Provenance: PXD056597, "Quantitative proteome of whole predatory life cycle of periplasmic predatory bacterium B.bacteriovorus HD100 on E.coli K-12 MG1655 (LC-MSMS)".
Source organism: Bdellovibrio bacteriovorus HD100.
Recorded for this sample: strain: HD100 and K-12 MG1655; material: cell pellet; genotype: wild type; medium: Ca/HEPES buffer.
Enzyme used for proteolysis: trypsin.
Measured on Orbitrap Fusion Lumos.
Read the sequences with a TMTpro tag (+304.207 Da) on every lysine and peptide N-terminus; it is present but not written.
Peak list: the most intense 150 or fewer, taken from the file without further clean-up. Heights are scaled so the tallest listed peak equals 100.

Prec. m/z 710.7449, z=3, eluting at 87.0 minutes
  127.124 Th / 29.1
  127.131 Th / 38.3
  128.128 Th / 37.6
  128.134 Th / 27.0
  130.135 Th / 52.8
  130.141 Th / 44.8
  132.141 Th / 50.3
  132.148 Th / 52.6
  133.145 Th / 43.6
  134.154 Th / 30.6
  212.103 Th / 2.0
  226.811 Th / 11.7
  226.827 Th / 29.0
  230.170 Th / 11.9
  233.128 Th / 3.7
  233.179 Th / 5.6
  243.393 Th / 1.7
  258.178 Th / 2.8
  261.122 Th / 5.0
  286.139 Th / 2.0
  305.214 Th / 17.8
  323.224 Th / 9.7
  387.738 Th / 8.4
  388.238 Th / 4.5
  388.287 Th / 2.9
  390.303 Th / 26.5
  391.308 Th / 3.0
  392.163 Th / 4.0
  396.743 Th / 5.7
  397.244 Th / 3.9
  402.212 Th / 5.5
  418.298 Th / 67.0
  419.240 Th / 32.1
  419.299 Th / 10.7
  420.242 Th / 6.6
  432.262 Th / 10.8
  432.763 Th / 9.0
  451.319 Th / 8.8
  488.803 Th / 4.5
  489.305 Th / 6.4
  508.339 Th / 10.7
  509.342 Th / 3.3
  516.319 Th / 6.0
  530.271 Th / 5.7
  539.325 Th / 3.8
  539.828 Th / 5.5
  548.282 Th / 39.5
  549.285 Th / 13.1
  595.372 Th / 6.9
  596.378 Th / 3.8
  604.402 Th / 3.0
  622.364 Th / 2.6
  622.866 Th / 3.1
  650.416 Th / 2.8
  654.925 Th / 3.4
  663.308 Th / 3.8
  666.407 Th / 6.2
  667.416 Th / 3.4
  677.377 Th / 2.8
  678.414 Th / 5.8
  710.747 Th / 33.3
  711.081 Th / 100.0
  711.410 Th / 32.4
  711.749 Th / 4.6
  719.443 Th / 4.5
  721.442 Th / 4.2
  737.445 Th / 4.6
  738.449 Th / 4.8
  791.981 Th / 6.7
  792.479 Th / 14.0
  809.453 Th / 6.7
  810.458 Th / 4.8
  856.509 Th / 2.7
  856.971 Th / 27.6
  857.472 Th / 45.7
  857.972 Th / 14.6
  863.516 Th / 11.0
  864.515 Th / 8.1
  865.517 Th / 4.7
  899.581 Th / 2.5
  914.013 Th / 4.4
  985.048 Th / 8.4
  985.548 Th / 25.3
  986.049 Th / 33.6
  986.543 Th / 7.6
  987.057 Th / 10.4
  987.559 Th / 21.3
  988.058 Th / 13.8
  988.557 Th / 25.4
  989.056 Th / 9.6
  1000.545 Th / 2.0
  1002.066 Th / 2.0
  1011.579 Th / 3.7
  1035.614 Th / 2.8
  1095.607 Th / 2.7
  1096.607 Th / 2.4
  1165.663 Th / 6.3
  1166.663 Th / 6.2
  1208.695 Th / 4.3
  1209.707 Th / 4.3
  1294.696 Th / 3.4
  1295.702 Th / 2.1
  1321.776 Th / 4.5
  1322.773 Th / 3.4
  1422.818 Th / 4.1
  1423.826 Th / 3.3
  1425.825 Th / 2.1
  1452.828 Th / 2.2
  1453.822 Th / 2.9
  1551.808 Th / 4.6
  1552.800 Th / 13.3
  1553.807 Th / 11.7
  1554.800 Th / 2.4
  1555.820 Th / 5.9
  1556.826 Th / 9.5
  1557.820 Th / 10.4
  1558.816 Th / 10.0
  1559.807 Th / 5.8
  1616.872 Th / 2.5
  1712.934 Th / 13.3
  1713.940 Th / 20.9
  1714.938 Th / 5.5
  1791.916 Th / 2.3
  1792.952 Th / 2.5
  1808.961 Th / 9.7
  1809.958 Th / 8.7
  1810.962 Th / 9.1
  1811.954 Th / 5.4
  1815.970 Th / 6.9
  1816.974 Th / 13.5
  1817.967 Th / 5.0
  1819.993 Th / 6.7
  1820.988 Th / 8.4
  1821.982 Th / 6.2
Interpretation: LPYMLLKDEPFR (99%)
Formula: C88[13C]14H162N18[15N]4O24S; Calculated mass: 2129.2204 Da; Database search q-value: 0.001; Species: Bdellovibrio bacteriovorus; Measured neutral mass: 2129.213 Da
Peak annotations:
- 127.124: tag reporter
- 127.131: tag reporter
- 128.128: tag reporter
- 128.134: tag reporter
- 130.135: tag reporter
- 130.141: tag reporter
- 132.141: tag reporter
- 132.148: tag reporter
- 133.145: tag reporter
- 134.154: tag reporter
- 305.214: tag ion
- 390.303: a1
- 391.308: a1 M+1
- 392.163: internal PYM
- 402.212: y3-NH3
- 418.298: b1
- 419.240: y3
- 419.299: b1 M+1
- 420.242: y3 M+1
- 530.271: y4-H2O
- 548.282: y4
- 549.285: y4 M+1
- 650.416: a3
- 663.308: y5
- 677.377: internal KDE
- 678.414: b3
- 710.747: parent+++
- 791.981: b8++
- 809.453: b4
- 810.458: b4 M+1
- 856.971: y11++
- 857.472: y11++ M+1
- 857.972: y11++ M+2
- 1035.614: b6
- 1095.607: y6
- 1096.607: y6 M+1
- 1208.695: y7
- 1209.707: y7 M+1
- 1321.776: y8
- 1322.773: y8 M+1
- 1452.828: y9
- 1453.822: y9 M+1
- 1712.934: y11
- 1713.940: y11 M+1
- 1714.938: y11 M+2
Probably mixed in: TTLTAAITTTLAASGK [z=3] - y1 451.319, y2 508.339, y3 595.372, y4 666.407, b4 721.442, y5 737.445, b5 792.479, b6 863.516